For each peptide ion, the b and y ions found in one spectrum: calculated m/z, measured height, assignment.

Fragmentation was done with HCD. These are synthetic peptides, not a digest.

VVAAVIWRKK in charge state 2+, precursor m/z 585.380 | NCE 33
{971.615, 999} "y8"
{730.472, 490} "y5"
{199.144, 400} "b2"
{829.541, 370} "y6"
{900.578, 330} "y7"
{486.311, 300} "y8 2+"
{270.181, 280} "b3"
{617.388, 280} "y4"
{341.218, 250} "b4"
{535.845, 130} "y9 2+"
{450.793, 100} "y7 2+"
{415.274, 70} "y6 2+"
{431.309, 60} "y3"
{1070.683, 60} "y9"
{440.287, 50} "b5"
{147.113, 40} "y1"
{275.208, 30} "y2"
{365.740, 30} "y5 2+"
{1023.646, 30} "b9"
{895.551, 20} "b8"

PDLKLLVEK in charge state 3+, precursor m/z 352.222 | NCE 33
{147.113, 999} "y1"
{213.087, 819} "b2"
{276.155, 629} "y2"
{375.224, 500} "y3"
{326.171, 330} "b3"
{601.392, 310} "y5"
{488.308, 240} "y4"
{729.487, 210} "y6"
{567.350, 130} "b5"
{454.266, 100} "b4"

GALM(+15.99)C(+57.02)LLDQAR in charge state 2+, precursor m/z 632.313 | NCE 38
{875.440, 999} "y7"
{602.326, 719} "y5"
{374.215, 669} "y3"
{715.410, 490} "y6"
{489.242, 480} "y4"
{242.150, 430} "b3"
{175.119, 260} "y1"
{246.156, 110} "y2"
{1022.476, 110} "y8"
{389.185, 60} "b4"
{129.066, 50} "b2"
{511.742, 30} "y8 2+"
{549.216, 20} "b5"

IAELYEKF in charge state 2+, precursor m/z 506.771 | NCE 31
{899.451, 999} "y7"
{185.128, 929} "b2"
{828.414, 799} "y6"
{294.181, 500} "y2"
{314.171, 450} "b3"
{586.287, 430} "y4"
{699.371, 400} "y5"
{423.224, 200} "y3"
{166.086, 120} "y1"
{427.255, 60} "b4"

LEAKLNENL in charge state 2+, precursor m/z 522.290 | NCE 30
{801.446, 999} "y7"
{243.134, 811} "b2"
{798.436, 423} "b7"
{930.489, 329} "y8"
{912.479, 259} "b8"
{132.102, 176} "y1"
{246.145, 165} "y2"
{555.350, 129} "b5"
{730.409, 129} "y6"
{669.393, 118} "b6"
{456.743, 106} "b8 2+"
{399.721, 94} "b7 2+"
{442.266, 94} "b4"
{314.171, 82} "b3"
{602.314, 35} "y5"
{375.187, 24} "y3"
{489.230, 24} "y4"

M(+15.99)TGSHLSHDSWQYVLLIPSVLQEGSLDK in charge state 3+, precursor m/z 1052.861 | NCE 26
{1172.616, 999} "y11"
{879.899, 679} "b15 2+"
{823.357, 649} "b14 2+"
{773.823, 470} "b13 2+"
{936.441, 370} "b16 2+"
{692.291, 310} "b12 2+"
{1285.700, 180} "y12"
{586.812, 100} "y11 2+"
{1398.784, 100} "y13"
{992.983, 90} "b17 2+"
{1511.868, 60} "y14"
{889.463, 50} "y8"
{776.378, 40} "y7"
{648.320, 30} "y6"
{519.277, 20} "y5"
{628.262, 20} "b11 2+"
{643.354, 20} "y12 2+"
{1075.563, 10} "y10"
{1255.516, 10} "b11"
{1610.936, 10} "y15"
{1984.959, 10} "b17"

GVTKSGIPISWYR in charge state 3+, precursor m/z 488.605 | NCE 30
{611.294, 999} "y4"
{643.377, 500} "b7"
{724.378, 210} "y5"
{821.430, 190} "y6"
{411.219, 180} "y6 2+"
{524.262, 120} "y3"
{175.119, 90} "y1"
{338.182, 90} "y2"
{386.240, 90} "b4"
{530.293, 90} "b6"
{370.719, 60} "b8 2+"
{157.097, 40} "b2"
{258.145, 20} "b3"
{306.150, 20} "y4 2+"

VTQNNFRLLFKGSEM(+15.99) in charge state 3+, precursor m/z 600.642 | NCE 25
{800.401, 999} "y13 2+"
{850.925, 709} "y14 2+"
{736.372, 400} "y12 2+"
{201.123, 280} "b2"
{714.313, 110} "y6"
{166.053, 100} "y1"
{679.350, 90} "y11 2+"
{622.329, 60} "y10 2+"
{487.264, 40} "b8 2+"
{548.795, 40} "y9 2+"
{430.722, 30} "b7 2+"
{439.149, 30} "y4"
{543.806, 30} "b9 2+"
{567.244, 30} "y5"
{817.936, 30} "b14 2+"
{827.397, 20} "y7"
{940.481, 20} "y8"